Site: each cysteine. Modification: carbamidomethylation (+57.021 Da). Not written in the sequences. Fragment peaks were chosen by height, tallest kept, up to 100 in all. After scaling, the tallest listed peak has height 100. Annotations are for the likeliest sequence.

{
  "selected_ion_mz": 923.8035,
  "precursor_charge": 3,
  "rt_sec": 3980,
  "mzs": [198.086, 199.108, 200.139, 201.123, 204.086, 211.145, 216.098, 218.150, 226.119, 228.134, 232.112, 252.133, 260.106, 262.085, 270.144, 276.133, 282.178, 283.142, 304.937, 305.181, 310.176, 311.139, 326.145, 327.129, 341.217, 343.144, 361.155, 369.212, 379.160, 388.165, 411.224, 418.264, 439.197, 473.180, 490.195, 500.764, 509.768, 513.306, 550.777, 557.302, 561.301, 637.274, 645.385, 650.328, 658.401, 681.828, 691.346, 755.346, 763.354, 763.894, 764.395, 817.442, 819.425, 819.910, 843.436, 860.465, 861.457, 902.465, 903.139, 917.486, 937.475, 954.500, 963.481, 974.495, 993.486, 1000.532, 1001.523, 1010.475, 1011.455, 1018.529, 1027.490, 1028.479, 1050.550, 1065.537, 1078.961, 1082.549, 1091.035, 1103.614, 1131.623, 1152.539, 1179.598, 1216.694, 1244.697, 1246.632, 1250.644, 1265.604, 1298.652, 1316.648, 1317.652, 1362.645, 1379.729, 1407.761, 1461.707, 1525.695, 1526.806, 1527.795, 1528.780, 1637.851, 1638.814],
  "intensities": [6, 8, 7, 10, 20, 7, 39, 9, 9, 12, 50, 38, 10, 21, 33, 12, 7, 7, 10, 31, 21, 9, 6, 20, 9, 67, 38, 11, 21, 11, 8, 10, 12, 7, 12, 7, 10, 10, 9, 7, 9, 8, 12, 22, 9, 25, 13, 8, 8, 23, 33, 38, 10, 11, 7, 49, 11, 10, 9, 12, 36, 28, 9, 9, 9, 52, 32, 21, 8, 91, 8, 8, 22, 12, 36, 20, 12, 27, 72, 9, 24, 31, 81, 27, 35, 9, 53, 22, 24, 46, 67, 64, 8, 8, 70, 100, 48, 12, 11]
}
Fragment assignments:
* 310.176 = y2
* 379.160 = NTY internal
* 411.224 = y3
* 500.764 = b9-18^2
* 509.768 = b9^2
* 557.302 = b10-18^2
* 658.401 = b5
* 681.828 = y11^2
* 763.354 = y12^2
* 819.910 = y13^2
* 843.436 = b7-17
* 860.465 = b7
* 917.486 = b8
* 1000.532 = b9-18
* 1001.523 = b9-17
* 1010.475 = y8-17
* 1018.529 = b9
* 1027.490 = y8
* 1103.614 = a10
* 1131.623 = b10
* 1244.697 = b11
* 1265.604 = y10
* 1298.652 = y22-17^2
* 1362.645 = y11
* 1407.761 = b12
* 1461.707 = y12-64
* 1525.695 = y12
* 1638.814 = y13
Best hit: RLQLFSDGTILYPTHNQIM(ox)NTYK, firm, 99%
PTMs: oxidation on M19 | Elemental formula: C124H193N33O37S | Error: -2.5 ppm | Intensity explained: 35% | Bonds covered: 11 of 22 | Protein match: Neurotransmitter-gated ion-channel ligand-binding domain-containing protein (DPMN_084152, A0A9D3YCL8) | Observed mass: 2768.389 Da | Order not shown by the fragments: R1-F5, S6-D7, T14-H15, N16-N20, Y22-K23
Likely co-fragmented peptide: VTCVQSQYFQPLAYQHGDQVLSAK (3+, m/z 923.12): b2 201.123, y2 218.150, y3 305.181, b3 361.155, y4 418.264, y8 817.442, y9 954.500, y14 1526.806

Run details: Sample from Dreissena polymorpha. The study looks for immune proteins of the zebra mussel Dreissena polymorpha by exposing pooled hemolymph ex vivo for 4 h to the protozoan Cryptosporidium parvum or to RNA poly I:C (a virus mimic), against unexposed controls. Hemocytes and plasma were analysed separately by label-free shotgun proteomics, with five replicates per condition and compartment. Cleaved with trypsin. What were the spectra measured on? Q Exactive HF.